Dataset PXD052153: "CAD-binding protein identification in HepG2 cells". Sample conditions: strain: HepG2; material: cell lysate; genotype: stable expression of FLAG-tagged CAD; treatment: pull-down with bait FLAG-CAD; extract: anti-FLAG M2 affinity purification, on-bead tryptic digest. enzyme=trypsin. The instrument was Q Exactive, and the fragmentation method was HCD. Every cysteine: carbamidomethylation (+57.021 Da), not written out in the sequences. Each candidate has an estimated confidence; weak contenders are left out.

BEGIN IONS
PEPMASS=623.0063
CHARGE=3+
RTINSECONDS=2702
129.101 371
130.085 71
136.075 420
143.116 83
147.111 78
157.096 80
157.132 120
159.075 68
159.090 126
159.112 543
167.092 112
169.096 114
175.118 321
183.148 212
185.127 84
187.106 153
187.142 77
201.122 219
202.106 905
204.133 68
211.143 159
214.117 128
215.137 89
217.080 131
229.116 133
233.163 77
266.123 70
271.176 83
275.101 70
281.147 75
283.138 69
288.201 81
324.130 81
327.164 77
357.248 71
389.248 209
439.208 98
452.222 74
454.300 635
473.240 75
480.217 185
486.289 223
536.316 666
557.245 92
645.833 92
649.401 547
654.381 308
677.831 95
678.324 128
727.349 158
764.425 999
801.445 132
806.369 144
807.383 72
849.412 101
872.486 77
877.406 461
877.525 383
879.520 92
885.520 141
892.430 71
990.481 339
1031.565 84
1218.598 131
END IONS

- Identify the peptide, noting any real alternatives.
  GVGEHPTQALLDIFTIR
Estimated confidence: 99%

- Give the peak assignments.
  129.101 [a2]; 157.096 [b2]; 157.132 [AL-CO internal]; 175.118 [y1]; 185.127 [AL internal]; 187.142 [TI-CO internal]; 201.122 [LD-CO internal]; 214.117 [b3]; 215.137 [TI internal]; 229.116 [LD internal]; 271.176 [y2-NH3]; 288.201 [y2]; 324.130 [GEH internal]; 327.164 [PTQ internal]; 389.248 [y3]; 439.208 [b9++]; 452.222 [a5]; 480.217 [b5]; 536.316 [y4]; 649.401 [y5]; 678.324 [b7]; 764.425 [y6]; 806.369 [b8]; 849.412 [a9]; 877.406 [b9]; 990.481 [b10]; 1218.598 [b12]

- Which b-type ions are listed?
  b2, b3, b5, b7, b8, b9, b10 and b12.